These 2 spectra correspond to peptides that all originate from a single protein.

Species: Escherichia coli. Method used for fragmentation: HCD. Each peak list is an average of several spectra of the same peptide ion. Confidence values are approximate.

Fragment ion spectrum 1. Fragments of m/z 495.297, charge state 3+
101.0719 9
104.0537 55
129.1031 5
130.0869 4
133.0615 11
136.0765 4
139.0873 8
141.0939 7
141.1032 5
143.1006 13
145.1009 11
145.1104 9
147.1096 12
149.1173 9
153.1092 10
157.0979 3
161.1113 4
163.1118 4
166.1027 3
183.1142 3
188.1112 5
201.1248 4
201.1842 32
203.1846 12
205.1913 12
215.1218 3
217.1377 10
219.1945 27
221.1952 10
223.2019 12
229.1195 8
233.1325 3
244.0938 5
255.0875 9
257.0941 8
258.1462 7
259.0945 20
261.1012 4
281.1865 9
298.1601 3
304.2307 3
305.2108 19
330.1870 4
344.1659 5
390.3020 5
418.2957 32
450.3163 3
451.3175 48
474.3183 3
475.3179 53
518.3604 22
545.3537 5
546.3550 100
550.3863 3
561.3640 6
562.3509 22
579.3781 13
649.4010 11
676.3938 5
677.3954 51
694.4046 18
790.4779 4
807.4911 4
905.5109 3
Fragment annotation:
451.3175  y1
579.3781  y2
694.4046  y3
807.4911  y4
418.2957  b1
475.3179  b2
546.3550  b3
677.3954  b4
790.4779  b5
905.5109  b6
561.3640  y2-H2O
562.3509  y2-NH3
676.3938  y3-H2O
390.3020  a1
518.3604  a3
649.4010  a4
201.1248  LD-CO internal
229.1195  LD internal
244.0938  DQ internal
101.0719  imm Q
104.0537  imm M
305.2108  tag ion
Proposed sequence: [+304.2054]-LGAMLDQK[+304.2054] [confident]

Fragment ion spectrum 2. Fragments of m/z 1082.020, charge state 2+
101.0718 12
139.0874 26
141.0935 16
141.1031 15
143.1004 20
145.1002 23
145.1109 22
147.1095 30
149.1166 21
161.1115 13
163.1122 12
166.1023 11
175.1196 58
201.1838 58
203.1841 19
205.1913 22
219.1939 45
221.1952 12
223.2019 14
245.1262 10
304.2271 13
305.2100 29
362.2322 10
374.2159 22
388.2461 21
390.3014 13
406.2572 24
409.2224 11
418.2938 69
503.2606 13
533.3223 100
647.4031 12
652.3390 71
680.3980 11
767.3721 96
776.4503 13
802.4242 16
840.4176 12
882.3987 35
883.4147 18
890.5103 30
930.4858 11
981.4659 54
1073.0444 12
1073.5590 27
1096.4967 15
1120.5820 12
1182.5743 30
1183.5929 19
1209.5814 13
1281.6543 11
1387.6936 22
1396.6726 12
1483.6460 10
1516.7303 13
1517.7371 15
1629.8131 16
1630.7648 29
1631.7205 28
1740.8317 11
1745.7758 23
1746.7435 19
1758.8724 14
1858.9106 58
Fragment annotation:
175.1196  y1
409.2224  y3
652.3390  y6
767.3721  y7
882.3987  y8
981.4659  y9
1096.4967  y10
1209.5814  y11
1483.6460  y13
1630.7648  y14
1745.7758  y15
418.2938  b1
533.3223  b2
680.3980  b3
840.4176  b4
1182.5743  b7
1281.6543  b8
1396.6726  b9
245.1262  y2-NH3
390.3014  a1
1073.0444  parent-H2O(2+)
305.2100  tag ion
883.4147  y8 isotope
1073.5590  parent-H2O(2+) isotope
1183.5929  b7 isotope
Proposed sequence: [+304.2054]-LDFC[+57.0215]NLDVN[+0.9840]DTAAFSR [confident]

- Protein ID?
  Glucose-6-phosphate 1-dehydrogenase (zwf, P0AC53).

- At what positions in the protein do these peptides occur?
  LDFCNLDVNDTAAFSR (86-101), LGAMLDQK (102-109).

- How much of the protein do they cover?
  5% (24 of 491 residues).